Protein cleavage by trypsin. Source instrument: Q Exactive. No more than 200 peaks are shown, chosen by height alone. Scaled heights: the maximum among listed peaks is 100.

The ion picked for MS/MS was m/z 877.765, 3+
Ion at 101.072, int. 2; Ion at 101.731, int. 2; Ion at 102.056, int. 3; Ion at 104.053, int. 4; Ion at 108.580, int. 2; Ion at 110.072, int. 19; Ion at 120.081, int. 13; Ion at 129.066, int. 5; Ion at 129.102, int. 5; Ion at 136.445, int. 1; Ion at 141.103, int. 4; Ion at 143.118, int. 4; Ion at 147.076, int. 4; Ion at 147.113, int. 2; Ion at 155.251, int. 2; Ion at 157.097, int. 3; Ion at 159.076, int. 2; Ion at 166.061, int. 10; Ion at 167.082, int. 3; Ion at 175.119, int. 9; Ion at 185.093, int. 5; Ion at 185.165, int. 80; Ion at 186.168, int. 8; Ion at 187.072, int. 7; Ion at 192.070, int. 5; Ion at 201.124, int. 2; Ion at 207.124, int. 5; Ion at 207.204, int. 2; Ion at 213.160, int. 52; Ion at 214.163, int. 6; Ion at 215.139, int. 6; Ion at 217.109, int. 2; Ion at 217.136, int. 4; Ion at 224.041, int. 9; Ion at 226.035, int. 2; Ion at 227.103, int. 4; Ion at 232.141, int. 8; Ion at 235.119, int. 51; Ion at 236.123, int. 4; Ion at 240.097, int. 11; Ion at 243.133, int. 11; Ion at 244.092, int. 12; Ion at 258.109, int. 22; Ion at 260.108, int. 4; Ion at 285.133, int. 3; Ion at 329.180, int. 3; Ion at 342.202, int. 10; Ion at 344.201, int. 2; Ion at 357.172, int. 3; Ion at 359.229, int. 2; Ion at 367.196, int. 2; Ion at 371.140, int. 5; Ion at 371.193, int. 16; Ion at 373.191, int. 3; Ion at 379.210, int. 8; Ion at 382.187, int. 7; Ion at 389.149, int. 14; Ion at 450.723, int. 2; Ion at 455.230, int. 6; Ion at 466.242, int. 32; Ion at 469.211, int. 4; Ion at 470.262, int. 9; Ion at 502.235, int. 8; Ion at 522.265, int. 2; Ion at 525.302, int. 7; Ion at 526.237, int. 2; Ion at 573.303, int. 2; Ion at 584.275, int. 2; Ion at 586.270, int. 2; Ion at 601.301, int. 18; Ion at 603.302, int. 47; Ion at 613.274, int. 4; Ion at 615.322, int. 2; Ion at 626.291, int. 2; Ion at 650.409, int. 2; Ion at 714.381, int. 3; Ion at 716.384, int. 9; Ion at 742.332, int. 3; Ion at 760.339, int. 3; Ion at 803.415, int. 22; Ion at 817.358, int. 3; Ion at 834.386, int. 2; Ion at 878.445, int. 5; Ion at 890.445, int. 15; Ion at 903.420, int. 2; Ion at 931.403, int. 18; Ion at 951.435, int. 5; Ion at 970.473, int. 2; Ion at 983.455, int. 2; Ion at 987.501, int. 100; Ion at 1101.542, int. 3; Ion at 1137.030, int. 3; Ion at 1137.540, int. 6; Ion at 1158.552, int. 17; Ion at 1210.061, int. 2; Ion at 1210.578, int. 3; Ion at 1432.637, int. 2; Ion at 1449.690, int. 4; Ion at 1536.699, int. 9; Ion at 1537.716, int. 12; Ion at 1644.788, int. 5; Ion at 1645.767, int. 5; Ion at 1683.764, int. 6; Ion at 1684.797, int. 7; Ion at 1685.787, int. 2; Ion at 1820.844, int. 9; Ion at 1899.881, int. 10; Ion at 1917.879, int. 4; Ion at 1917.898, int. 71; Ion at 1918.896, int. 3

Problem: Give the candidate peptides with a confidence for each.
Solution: VLEQMIPHFSGSFGNPSSIHSFGR (confident)

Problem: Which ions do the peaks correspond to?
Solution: immonium Q at 101.072, immonium E at 102.056, immonium M at 104.053, immonium H at 110.072, immonium F at 120.081, internal-PS-CO at 157.097, internal-PS-H2O at 167.082, y1 at 175.119, internal-PS at 185.093, a2 at 185.165, a2 iso1 at 186.168, internal-SI at 201.124, internal-PH-CO at 207.124, b2 at 213.160, b2 iso1 at 214.163, internal-LE-CO at 215.139, y2 at 232.141, internal-PH at 235.119, internal-PH iso1 at 236.123, internal-EQ-H2O at 240.097, internal-LE at 243.133, internal-EQ at 258.109, internal-QM at 260.108, internal-HF at 285.133, b3 at 342.202, internal-EQM-H2O at 371.140, internal-LEQ at 371.193, internal-QMI at 373.191, y3 at 379.210, internal-PHF at 382.187, internal-EQM at 389.149, y4 at 466.242, b4 at 470.262, internal-LEQM at 502.235, internal-PSSIH at 522.265, internal-PHFSG at 526.237, a5 at 573.303, b5-NH3 at 584.275, y5-NH3 at 586.270, b5 at 601.301, y5 at 603.302, internal-PHFSGS at 613.274, b6 at 714.381, y6 at 716.384, y15-NH3(2+) at 760.339, y7 at 803.415, y8 at 890.445, y9-NH3 at 970.473, y9 at 987.501, y10 at 1101.542, y21-NH3(2+) at 1137.030, y21-NH3(2+) iso1 at 1137.540, y11 at 1158.552, y22(2+) at 1210.061, y14 at 1449.690, y15 at 1536.699, b15 at 1644.788, y17 at 1820.844, y18-H2O at 1899.881, y18 at 1917.898, y18 iso1 at 1918.896

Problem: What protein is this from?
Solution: Putative cysteine desulfurase IscS 1 (iscS1, O34599), residues 18 to 41.

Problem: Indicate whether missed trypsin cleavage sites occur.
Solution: None present.

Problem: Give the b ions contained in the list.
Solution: b2, b3, b4, b5, b6 and b15.

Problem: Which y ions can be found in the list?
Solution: y1, y2, y3, y4, y5, y6, y7, y8, y9, y10, y11, y14, y15, y17, y18 and y22.